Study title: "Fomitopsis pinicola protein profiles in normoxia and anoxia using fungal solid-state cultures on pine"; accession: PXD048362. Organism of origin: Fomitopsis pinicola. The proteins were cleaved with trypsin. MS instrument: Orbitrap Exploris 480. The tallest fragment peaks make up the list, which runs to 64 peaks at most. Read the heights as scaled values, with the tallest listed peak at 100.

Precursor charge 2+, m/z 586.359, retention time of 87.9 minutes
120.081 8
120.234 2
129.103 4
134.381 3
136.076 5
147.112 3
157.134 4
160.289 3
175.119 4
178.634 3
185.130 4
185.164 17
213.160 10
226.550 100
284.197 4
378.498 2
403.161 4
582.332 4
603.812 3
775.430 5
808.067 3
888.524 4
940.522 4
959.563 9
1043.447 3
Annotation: 147.11: y1 +K, 775.43: y6, 888.52: y7 +L, 959.56: y8 +A, 213.16: b2 +VL, 284.20: b3 +A, 129.10: y1-H2O, 185.16: a2, 403.16: int(TWD)
Likeliest peptide: VLALTWDIIK
Conf.: probable, 90%
Could also be: none
PTMs: none; Chemical formula: C57H94N12O14; Theoretical neutral mass: 1170.7012 Da; Intensity explained: 28%; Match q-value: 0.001; Source protein: Protein farnesyltransferase/geranylgeranyltransferase type-1 subunit alpha (FOMPIDRAFT_1029409, S8FV12)